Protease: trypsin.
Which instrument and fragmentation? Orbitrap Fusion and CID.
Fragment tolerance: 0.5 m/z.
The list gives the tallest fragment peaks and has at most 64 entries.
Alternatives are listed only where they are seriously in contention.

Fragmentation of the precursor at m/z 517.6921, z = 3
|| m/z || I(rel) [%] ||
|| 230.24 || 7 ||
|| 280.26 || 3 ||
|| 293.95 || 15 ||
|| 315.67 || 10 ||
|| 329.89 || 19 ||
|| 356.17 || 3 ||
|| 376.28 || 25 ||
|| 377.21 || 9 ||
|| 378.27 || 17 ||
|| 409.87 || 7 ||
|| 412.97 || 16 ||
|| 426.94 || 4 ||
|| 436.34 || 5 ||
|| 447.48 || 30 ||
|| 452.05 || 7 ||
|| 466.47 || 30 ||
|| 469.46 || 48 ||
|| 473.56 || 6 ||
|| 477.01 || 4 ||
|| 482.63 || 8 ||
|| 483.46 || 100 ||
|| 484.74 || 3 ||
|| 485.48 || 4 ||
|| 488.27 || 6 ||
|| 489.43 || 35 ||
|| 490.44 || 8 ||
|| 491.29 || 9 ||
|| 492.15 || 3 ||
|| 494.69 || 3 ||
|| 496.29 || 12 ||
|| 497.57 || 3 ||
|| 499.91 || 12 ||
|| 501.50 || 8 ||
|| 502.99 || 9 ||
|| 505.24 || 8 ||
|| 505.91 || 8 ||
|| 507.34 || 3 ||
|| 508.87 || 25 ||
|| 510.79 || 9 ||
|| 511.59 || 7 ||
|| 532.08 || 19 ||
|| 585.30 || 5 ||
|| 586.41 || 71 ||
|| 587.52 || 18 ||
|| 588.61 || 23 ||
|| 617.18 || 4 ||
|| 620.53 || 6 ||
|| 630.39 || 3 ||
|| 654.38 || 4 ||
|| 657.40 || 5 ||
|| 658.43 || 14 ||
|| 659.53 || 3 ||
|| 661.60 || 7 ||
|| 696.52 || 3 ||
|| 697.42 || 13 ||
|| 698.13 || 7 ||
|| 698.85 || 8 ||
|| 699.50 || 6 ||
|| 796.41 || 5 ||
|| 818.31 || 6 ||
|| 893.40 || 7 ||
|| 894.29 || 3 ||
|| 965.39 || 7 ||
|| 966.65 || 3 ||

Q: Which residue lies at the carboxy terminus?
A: Lysine [K].

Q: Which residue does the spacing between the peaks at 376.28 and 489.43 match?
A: Gap of 113.15 observed, consistent with residue mass 113.08 for leucine or isoleucine (L/I).

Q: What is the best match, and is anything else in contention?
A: [TMT6plex]-K[TMT6plex]APPIPLK[TMT6plex] (confidence 0.99)

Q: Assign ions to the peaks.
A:
m/z 483.46: b5^2
m/z 586.41: y3
m/z 489.43: y2
m/z 447.48: y6^2
m/z 376.28: y1
m/z 588.61: b7^2
m/z 532.08: b6^2
m/z 329.89: b2^2
m/z 378.27: b3^2
m/z 293.95: y3^2
m/z 658.43: b2
m/z 377.21: y1 isotope
m/z 490.44: y2 isotope
m/z 699.50: y4
m/z 426.94: b4^2
m/z 659.53: b2 isotope
m/z 630.39: a2

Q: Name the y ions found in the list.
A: y1, y2, y3, y4 and y6.

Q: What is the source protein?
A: MAX gene-associated protein (MGA, Q8IWI9), residues 2397 to 2404.

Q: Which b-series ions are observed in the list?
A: b2, b3, b4, b5, b6 and b7.